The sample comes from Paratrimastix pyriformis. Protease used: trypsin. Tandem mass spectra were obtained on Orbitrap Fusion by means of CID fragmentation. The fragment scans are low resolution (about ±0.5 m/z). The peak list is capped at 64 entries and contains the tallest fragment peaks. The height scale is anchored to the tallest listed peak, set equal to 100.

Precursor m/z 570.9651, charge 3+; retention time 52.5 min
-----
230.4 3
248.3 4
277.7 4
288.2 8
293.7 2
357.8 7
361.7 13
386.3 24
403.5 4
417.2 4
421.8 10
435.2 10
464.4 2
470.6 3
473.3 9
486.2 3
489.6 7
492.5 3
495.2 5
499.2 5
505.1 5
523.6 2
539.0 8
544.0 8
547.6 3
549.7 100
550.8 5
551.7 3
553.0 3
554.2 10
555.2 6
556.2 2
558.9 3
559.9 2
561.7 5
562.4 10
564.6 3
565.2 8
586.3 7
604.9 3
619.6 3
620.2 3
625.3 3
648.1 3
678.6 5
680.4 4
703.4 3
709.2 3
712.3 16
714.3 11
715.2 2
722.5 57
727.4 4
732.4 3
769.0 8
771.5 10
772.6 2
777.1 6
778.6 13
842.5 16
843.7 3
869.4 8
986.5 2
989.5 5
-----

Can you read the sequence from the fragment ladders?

The precursor at m/z 570.9651 with charge 3+ has a neutral mass of 1709.873 Da.

The y ladder begins at 19.018 (water plus a proton) and is read from the C-terminus:
y2 288.2: +269.2 = possibly L/I + R (order not shown)
y3 417.2: +129.0 = E
y4 554.2: +137.0 = H
y5 625.3: +71.1 = A
y6 722.5: +97.2 = P
y7 869.4: +146.9 = maybe F, or M(+15.99)
Last y ion to MH+: 841.5 = an unresolved gap

The b ladder begins at 1.007 (a proton) and is read from the N-terminus:
b2 473.3: +472.3 = possibly D + Q, or E + N, or G + W, or R + S, after taking off the terminal +229.16 (order not shown)
b3 586.3: +113.0 = L/I
b4 714.3: +128.0 = Q
b5 771.5: +57.2 = G
b6 842.5: +71.0 = A
b7 989.5: +147.0 = maybe F, or M(+15.99)

Result: [472.3 Da]LQGA[147.0 Da]PAHE[269.2 Da], incomplete where a mass is shown. I and L are not distinguished.

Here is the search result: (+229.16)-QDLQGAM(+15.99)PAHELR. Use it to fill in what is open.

- (+229.16)-QD: calculated 472.248, observed 472.3
- M(+15.99): calculated 147.035, observed 147.0
- LR: calculated 269.185, observed 269.2
Whole peptide: calculated 1709.872 Da, measured 1709.873.

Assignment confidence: 99%
Peak assignments: 288.2 = y2; 361.7 = y6²⁺; 386.3 = b5²⁺; 417.2 = y3; 421.8 = b6²⁺; 435.2 = y7²⁺; 473.3 = b2; 499.2 = y9²⁺; 544.0 = b8²⁺; 554.2 = y4; 586.3 = b3; 625.3 = y5; 712.3 = b11²⁺; 714.3 = b4; 715.2 = b4+i; 722.5 = y6; 769.0 = b12²⁺; 771.5 = b5; 772.6 = b5+i; 842.5 = b6; 869.4 = y7; 989.5 = b7